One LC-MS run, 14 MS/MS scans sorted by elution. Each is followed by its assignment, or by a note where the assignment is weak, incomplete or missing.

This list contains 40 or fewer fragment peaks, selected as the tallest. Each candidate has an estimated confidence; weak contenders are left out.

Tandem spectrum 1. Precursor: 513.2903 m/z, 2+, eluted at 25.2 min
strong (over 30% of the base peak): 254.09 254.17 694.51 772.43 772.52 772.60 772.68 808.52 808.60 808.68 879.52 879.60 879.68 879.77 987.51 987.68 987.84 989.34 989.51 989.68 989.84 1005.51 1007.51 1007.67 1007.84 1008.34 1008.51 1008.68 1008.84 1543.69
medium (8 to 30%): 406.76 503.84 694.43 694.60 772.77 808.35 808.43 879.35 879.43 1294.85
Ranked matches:
  PRPETLNAK - 80%
Peak assignments:
ion	m/z
b8	879.68
b7	808.52
y7	772.52
b2	254.17
b6	694.51

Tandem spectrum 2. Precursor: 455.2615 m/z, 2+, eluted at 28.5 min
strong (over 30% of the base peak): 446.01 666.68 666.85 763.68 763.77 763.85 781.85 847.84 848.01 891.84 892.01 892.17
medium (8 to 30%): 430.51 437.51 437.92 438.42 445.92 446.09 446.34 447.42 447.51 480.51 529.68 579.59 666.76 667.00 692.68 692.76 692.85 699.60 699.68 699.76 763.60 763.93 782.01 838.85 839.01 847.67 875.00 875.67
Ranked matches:
  AGDHVVLAK - 99%
Elemental formula: C40H68N12O12
Calculated monoisotopic mass: 908.5080 Da
Peak assignments:
ion	m/z
b8	763.77
y6	666.85
y7	781.85
b7	692.76
y8	838.85
b6	579.59
y5	529.68
b5	480.51
y4	430.51

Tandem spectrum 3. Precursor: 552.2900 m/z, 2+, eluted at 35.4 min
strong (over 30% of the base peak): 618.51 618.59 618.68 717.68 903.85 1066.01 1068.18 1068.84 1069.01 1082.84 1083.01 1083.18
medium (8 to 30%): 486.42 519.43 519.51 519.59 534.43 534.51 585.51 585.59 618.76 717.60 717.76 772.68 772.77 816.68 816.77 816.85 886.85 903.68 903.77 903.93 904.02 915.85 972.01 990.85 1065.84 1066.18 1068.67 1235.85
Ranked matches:
  ISGEVVENTR - 50%
Peak assignments:
ion	m/z
y5	618.59
y8	903.85
y6	717.68
y4	519.51
b5	486.42
y9	990.85
b6	585.59

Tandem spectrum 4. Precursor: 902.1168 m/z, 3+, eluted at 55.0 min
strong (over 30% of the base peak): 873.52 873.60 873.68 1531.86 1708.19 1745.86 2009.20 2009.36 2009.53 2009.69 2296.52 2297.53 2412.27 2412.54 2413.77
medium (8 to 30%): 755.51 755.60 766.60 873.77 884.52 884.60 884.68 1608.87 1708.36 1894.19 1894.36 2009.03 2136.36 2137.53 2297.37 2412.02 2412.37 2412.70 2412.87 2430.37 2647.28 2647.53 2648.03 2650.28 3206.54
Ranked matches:
  YEDC[Carbamidomethyl]KDADVVVITAGRPQKPGETR - 70%
Peak assignments:
ion	m/z
y19	2009.36
y22	2412.54
y16	1708.19
y20	2137.53
y18	1894.19
y21(3+)	766.60

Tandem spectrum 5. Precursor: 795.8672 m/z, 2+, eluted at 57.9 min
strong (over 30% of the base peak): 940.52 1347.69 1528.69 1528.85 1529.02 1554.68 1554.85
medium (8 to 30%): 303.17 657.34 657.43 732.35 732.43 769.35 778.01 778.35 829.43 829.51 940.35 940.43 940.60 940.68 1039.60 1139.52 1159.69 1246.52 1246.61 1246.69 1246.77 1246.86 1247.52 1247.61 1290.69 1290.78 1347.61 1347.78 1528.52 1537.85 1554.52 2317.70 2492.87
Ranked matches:
  NETSTNDATSFIYK - 90%
Elemental formula: C68H103N17O27
Calculated monoisotopic mass: 1589.7209 Da
Peak assignments:
ion	m/z
y12	1347.69
y11	1246.69
y5	657.43
y7	829.43
y10	1159.69

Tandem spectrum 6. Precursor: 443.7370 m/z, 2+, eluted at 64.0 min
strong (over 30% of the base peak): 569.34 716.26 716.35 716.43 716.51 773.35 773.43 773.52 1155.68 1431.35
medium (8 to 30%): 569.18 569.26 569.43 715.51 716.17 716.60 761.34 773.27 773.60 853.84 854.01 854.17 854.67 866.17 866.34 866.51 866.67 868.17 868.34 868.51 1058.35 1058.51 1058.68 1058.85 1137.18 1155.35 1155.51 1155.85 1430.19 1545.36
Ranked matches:
  LGFSFSTK - 70%
Peak assignments:
ion	m/z
y6	716.35
y7	773.43
y5	569.34

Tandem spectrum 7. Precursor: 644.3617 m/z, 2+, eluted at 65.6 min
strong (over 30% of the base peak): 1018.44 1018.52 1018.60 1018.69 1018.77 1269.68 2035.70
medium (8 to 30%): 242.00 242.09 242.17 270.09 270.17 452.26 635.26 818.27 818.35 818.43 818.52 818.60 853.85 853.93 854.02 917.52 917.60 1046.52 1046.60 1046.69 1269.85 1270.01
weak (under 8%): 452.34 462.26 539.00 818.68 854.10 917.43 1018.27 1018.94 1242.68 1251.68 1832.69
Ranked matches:
  [Carbamidomethyl]-LVTVDLQEVSK - 25%
Peak assignments:
ion	m/z
y9	1018.60
y7	818.43
a2	242.09
y8	917.52
precursor-18(2+)	635.26
b2	270.09
b4-18	452.26
y4	462.26

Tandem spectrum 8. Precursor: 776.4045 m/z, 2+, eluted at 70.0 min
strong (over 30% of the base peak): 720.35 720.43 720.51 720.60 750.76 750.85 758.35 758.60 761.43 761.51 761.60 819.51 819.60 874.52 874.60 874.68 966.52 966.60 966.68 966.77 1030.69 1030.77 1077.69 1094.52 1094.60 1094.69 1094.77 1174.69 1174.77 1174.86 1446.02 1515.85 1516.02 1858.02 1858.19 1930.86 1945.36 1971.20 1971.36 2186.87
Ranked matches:
  IGSTVQFVSSLD[Carbamidomethyl]NK - 35%
Peak assignments:
ion	m/z
y6	720.43
y9	1094.69
y8	966.68
y7	819.51

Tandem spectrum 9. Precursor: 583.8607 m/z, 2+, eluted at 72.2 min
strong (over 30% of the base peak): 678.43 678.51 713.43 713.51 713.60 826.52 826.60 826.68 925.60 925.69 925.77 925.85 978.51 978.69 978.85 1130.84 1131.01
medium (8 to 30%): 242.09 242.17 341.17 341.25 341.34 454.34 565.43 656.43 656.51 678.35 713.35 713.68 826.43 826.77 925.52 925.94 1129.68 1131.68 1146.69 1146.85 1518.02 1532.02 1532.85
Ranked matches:
  IQVLGPVVDVK - 85%
Elemental formula: C54H95N13O15
Calculated monoisotopic mass: 1165.7071 Da
Peak assignments:
ion	m/z
y9	925.69
y7	713.51
y8	826.60
b3	341.25
b2	242.17
y6	656.51
b4	454.34

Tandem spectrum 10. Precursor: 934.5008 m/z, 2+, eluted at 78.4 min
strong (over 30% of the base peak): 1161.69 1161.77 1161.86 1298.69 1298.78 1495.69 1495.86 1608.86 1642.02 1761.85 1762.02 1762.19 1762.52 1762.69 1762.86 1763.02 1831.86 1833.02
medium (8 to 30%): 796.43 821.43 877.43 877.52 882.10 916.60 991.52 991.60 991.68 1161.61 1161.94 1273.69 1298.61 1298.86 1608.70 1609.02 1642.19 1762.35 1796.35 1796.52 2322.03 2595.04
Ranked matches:
  PEIETHGITNQFQLIK - 90%
Elemental formula: C84H134N22O26
Calculated monoisotopic mass: 1866.9840 Da
Peak assignments:
ion	m/z
y11	1298.78
y10	1161.77
b14	1608.86
y14	1642.02
b13	1495.69
y14(2+)	821.43
y8	991.60
b8	877.52

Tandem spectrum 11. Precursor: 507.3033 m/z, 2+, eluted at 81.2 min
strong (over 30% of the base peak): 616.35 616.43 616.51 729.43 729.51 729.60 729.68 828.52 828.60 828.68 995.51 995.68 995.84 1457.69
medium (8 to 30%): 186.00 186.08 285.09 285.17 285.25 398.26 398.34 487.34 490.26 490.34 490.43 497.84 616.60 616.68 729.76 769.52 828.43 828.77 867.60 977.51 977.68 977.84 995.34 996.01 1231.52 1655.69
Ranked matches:
  ANVLENILK - 90%
Elemental formula: C45H80N12O14
Calculated monoisotopic mass: 1012.5917 Da
Peak assignments:
ion	m/z
y6	729.51
y5	616.43
y7	828.60
b3	285.17
b2	186.08
b4	398.26
y4	487.34
b8	867.60

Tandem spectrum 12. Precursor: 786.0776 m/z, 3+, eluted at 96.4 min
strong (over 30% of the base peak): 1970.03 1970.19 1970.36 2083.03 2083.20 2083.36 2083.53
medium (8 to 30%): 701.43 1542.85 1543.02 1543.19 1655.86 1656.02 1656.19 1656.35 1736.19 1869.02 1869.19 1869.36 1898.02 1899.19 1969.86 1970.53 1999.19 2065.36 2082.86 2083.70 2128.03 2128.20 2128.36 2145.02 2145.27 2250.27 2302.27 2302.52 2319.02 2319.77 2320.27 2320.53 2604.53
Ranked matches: unidentified

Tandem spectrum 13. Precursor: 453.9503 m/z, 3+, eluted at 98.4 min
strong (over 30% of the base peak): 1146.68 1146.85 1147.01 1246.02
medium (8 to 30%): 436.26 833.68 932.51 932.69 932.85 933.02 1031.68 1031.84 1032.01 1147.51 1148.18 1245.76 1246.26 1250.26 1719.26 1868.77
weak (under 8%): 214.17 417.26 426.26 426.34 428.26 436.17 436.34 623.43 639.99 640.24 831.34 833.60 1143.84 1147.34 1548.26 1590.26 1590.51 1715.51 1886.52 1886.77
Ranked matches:
  GGVDVVPIIHLLK - 99%
Elemental formula: C64H110N16O16
Calculated monoisotopic mass: 1358.8286 Da
Peak assignments:
ion	m/z
y10	1146.85
y11	1246.02
y8	932.69
y7	833.68
y9	1031.84
b5	428.26
b3	214.17

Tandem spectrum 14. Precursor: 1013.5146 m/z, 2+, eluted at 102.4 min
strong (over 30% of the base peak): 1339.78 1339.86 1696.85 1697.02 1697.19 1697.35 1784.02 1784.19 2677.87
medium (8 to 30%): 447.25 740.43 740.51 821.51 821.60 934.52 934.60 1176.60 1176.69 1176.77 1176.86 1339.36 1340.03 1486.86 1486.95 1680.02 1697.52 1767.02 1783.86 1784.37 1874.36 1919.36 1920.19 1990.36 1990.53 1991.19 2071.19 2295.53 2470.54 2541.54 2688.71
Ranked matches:
  ELSPLFYNQLNFINADK - 90%
Elemental formula: C94H140N22O28
Calculated monoisotopic mass: 2025.0207 Da
Peak assignments:
ion	m/z
y14	1697.02
y11	1339.86
y15	1784.02
y10	1176.77
y12	1486.86
y7	821.51
y8	934.60
y14-17	1680.02
y4	447.25
y15-17	1767.02

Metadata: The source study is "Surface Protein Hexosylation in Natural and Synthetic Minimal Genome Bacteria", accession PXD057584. Species listed for the study: Mycoplasmoides genitalium G37 and Mycoplasma mycoides subsp. capri str. GM12. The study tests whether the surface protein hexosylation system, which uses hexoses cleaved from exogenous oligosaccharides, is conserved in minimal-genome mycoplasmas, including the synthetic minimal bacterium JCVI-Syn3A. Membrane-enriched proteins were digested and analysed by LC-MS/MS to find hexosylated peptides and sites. Sample conditions: strain: JCVI-Syn3A; material: membrane-enriched cell fraction; genotype: synthetic minimal genome; medium: SP4 medium with 3 mg/mL maltose; time: stationary phase; extract: trypsin/Lys-C digest, C18 cleanup. Proteins were digested with trypsin. Data were collected on LTQ Orbitrap Velos Pro. MS2 resolution: low (0.5 m/z tolerance).